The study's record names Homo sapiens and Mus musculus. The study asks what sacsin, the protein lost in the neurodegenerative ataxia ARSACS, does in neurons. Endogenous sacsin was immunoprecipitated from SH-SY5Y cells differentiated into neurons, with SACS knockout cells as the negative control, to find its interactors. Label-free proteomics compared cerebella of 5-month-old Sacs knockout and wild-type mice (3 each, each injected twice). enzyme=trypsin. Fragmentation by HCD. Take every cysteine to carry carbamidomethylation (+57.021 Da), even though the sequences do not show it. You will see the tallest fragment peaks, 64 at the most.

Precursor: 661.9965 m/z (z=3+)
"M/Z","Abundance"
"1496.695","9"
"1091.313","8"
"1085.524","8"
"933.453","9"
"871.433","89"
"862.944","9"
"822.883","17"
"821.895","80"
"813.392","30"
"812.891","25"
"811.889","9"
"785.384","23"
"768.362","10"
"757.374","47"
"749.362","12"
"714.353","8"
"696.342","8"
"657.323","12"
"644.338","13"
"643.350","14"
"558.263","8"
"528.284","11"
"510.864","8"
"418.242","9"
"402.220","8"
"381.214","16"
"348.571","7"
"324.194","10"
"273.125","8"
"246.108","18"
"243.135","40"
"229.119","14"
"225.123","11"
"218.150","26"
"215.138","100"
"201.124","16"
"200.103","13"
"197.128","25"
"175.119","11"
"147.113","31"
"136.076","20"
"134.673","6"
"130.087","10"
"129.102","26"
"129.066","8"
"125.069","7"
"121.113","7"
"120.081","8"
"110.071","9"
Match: EIVESGRGAATQQEFYAK (firm)
Molecular formula: C86H134N24O30; Calculated monoisotopic mass: 1982.9698 Da; Precursor mass error: -1.1 ppm; Backbone bonds with an ion: 10 of 17; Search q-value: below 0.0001; Order not shown by the fragments: E1-I2, S5-A9, A10-Q12
Identified fragments: 147.113 is y1 | 218.150 is y2 | 381.214 is y3 | 528.284 is y4 | 657.323 is y5 | 785.384 is y6 | 1085.524 is y9 | 757.374 is y14²⁺ | 821.895 is y15²⁺ | 871.433 is y16²⁺ | 243.135 is b2 | 129.102 is y1-H2O | 130.087 is y1-NH3 | 201.124 is y2-NH3 | 768.362 is y6-NH3 | 812.891 is y15-H2O²⁺ | 813.392 is y15-NH3²⁺ | 225.123 is b2-H2O | 324.194 is b3-H2O | 215.138 is a2 | 129.066 is int GA | 200.103 is int GAA | 229.119 is int VE | 120.081 is immonium F | 136.076 is immonium Y